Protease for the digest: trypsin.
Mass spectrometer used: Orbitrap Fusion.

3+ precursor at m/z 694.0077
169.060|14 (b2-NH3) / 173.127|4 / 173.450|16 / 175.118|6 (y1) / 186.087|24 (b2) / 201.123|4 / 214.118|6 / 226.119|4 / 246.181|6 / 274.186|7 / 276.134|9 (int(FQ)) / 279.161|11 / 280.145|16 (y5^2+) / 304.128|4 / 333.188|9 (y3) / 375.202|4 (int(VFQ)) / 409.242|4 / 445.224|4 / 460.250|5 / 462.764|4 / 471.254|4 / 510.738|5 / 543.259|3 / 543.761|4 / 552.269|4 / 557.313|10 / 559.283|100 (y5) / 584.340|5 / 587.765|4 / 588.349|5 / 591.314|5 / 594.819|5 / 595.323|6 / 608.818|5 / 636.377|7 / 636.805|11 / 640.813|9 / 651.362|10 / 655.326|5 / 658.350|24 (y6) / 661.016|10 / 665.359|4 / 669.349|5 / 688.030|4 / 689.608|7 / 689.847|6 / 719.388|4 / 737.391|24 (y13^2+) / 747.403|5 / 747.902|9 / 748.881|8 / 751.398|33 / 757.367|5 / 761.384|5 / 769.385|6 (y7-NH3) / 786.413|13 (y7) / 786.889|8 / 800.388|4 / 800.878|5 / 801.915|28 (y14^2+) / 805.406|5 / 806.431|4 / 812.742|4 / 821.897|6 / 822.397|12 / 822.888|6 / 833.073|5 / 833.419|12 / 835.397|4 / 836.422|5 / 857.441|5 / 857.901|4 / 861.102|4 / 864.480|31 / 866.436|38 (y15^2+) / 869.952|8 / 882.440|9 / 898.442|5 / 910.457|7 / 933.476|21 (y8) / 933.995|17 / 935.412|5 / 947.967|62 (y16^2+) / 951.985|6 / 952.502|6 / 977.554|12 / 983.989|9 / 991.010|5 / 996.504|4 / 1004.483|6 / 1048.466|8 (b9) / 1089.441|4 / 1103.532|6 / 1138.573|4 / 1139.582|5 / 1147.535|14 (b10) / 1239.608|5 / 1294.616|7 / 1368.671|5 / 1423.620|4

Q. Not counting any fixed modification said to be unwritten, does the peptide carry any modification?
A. Negative.

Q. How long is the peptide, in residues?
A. A total of 18 residues.

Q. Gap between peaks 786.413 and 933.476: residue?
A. They sit 147.063 apart, and that matches phenylalanine (F) (residue mass 147.068).

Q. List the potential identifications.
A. GQYEEGDRIVFQVPETGR
Reliability: 0.99

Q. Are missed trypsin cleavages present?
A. Cleavage was missed after R8, for a total of 1.

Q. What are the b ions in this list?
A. b2, b9 and b10.